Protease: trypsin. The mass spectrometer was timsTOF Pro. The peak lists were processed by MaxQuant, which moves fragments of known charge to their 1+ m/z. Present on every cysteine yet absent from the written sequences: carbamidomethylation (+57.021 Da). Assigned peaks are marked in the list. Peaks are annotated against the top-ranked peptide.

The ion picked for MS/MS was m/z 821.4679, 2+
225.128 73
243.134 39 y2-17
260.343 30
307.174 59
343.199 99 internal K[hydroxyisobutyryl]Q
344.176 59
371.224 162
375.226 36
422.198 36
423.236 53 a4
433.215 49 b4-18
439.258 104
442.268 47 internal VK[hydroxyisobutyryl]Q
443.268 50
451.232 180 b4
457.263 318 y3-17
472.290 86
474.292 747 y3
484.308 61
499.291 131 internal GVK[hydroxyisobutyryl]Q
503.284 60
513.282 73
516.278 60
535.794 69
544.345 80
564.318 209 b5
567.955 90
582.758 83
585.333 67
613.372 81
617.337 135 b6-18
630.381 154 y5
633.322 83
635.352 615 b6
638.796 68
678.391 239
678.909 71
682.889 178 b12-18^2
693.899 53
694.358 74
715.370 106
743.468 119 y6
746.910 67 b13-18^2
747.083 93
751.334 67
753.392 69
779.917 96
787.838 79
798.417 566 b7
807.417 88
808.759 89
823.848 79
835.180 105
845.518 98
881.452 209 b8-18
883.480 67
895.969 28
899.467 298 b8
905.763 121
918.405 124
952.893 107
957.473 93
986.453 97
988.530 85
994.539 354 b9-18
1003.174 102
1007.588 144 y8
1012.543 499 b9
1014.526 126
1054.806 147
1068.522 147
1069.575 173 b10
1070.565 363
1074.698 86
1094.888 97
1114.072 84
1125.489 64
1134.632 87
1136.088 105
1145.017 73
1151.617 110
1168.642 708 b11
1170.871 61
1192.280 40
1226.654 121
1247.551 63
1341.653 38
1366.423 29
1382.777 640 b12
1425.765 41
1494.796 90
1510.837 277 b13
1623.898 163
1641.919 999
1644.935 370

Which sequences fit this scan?
EHALLAYTLGVK[hydroxyisobutyryl]QL
Confidence: 90%
Lower-ranked matches: nothing close

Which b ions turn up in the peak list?
b4, b5, b6, b7, b8, b9, b10, b11, b12 and b13.

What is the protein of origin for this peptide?
Elongation factor 1-alpha 1 (Eef1a1, P10126), residues 135 to 148; it is shared, with other genes numbering 1.